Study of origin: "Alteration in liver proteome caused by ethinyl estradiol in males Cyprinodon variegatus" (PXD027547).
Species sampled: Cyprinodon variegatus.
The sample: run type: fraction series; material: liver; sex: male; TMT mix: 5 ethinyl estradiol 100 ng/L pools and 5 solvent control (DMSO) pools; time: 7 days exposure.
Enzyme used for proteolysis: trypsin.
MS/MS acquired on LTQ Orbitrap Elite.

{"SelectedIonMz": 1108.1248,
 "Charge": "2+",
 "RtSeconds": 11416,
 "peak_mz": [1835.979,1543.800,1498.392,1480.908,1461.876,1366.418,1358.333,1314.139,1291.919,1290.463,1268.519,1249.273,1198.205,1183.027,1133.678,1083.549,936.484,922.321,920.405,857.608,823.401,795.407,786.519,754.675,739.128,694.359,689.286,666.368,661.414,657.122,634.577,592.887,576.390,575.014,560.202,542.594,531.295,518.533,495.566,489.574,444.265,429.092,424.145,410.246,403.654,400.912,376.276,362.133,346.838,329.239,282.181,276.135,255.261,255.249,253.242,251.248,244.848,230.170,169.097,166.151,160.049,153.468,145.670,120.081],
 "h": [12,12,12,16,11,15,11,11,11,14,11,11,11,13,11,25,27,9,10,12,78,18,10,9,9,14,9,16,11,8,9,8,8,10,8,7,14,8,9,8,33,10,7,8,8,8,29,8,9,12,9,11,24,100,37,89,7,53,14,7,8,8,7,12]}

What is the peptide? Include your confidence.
{"[TMT6plex]-VDSYELFPAIFQTVK[TMT6plex]": "near certain"}

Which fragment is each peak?
  823.40 b5
  230.17 tag ion
  444.27 b2
  376.28 y1
  936.48 b6
  1083.55 b7
  795.41 a5
  666.37 a4
  694.36 b4
  531.30 b3
  120.08 imm. F
  329.24 b1
  282.18 int PAI
  576.39 y3

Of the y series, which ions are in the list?
y1 and y3.